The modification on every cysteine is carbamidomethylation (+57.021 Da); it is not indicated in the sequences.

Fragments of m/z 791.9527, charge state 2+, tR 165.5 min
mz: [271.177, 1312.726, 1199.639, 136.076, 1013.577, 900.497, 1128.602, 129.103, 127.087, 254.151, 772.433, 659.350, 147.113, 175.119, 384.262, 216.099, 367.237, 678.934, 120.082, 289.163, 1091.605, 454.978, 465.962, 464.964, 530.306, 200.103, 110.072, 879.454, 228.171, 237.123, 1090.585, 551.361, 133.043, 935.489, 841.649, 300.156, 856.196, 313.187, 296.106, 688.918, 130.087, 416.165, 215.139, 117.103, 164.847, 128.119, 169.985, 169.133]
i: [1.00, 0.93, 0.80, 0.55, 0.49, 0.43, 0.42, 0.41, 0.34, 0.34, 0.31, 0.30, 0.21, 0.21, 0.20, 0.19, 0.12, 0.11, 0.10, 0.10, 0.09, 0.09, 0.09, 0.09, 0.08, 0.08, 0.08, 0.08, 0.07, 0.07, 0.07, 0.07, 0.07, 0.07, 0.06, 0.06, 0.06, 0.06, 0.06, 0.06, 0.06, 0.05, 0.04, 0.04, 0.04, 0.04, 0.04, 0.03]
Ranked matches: {"(carb)-VKLADIQIEQLNR": "99%"}
PTMs: carbamylation on the N-terminus
Elemental formula: C68H119N21O22
Calculated monoisotopic mass: 1581.8839 Da
Bond coverage: 10 of 12
Protein's organism: Homo sapiens
Precursor neutral mass: 1581.891 Da
Annotated peaks: 175.119 (y1), 254.151 (b2-NH3), 271.177 (b2), 289.163 (y2), 300.156 (internal-LAD), 367.237 (b3-NH3), 384.262 (b3), 530.306 (y4), 659.350 (y5), 772.433 (y6), 900.497 (y7), 1013.577 (y8), 1128.602 (y9), 1199.639 (y10), 1312.726 (y11)

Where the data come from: Taxon: Homo sapiens. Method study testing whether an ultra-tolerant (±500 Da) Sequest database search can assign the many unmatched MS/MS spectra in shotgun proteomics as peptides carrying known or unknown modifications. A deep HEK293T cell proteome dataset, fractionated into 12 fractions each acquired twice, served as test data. Conditions of this sample: strain: HEK293T; material: cells; method: Q Exactive, data-dependent MS/MS. The enzyme used for digestion was trypsin. Fragmented by HCD.